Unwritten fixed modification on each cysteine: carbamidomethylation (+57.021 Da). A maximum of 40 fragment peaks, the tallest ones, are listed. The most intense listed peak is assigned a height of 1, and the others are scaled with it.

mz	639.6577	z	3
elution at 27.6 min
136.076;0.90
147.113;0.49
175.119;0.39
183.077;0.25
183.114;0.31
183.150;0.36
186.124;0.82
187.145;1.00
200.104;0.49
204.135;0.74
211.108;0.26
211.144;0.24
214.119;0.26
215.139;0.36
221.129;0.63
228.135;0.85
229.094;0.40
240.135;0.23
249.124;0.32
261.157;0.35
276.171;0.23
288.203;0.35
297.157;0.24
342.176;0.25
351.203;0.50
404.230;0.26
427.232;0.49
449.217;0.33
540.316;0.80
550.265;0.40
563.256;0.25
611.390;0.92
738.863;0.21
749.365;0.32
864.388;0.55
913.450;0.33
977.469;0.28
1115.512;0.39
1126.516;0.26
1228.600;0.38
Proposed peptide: INNVTFLSDYRGADFGK (0.99)
Mods: none
Precursor error: +4.4 ppm
Share of listed intensity explained: 35%
Protein: Putative thiol peroxidase (Modular protein) (NITMOv2_1093, A0A0K2G9J1)
Residues: 150-166
Species: Nitrospira moscoviensis
Annotated peaks:
imm(Y) 136.08
y1 147.11
y2-H2O 186.12
y2 204.14
b2-NH3 211.11
b2 228.14
b3 342.18
y3 351.20
y13++ 738.86
y8 913.45
y10 1115.51
y11 1228.60

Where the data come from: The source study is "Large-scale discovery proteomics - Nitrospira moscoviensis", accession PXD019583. Sample from Nitrospira moscoviensis. Conditions of this sample: strain: M-1; genome: NZ_CP011801.1; material: cells; medium: NOB mineral salts medium with nitrite; setting: membrane bioreactor, steady state; extract: membrane protein fraction (DDM solubilised). Proteolytic enzyme: trypsin. Data were collected on Q Exactive.